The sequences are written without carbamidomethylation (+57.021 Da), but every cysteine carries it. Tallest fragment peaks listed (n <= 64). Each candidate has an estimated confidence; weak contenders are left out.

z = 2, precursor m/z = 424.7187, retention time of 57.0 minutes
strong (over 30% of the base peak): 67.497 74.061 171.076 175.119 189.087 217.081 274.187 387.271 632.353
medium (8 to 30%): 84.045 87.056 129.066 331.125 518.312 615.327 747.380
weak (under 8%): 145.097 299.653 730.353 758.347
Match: TDNMIVR, 0.99
Calculated mass: 847.4222 Da
Error: +0.8 ppm
Share of listed intensity explained: 80%
Protein match: Large ribosomal subunit protein uL2 (rplB, Q88QN2)
Location: 265-271
Organism: Pseudomonas putida
Order not shown by the fragments: none
Assignments: 74.061 -> a1, 87.056 -> imm(N), 175.119 -> y1, 189.087 -> a2, 217.081 -> b2, 274.187 -> y2, 331.125 -> b3, 387.271 -> y3, 518.312 -> y4, 615.327 -> y5-17, 632.353 -> y5, 730.353 -> y6-17, 747.380 -> y6

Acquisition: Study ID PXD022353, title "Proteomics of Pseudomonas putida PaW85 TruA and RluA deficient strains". Species: Pseudomonas putida KT2440. Experimental condition: strain: PaW85 (KT2440 isogenic); material: whole cells; genotype: wild type; medium: M9 glucose + casamino acids; time: mid-log phase. Digest: trypsin. The measurements were made on LTQ Orbitrap XL.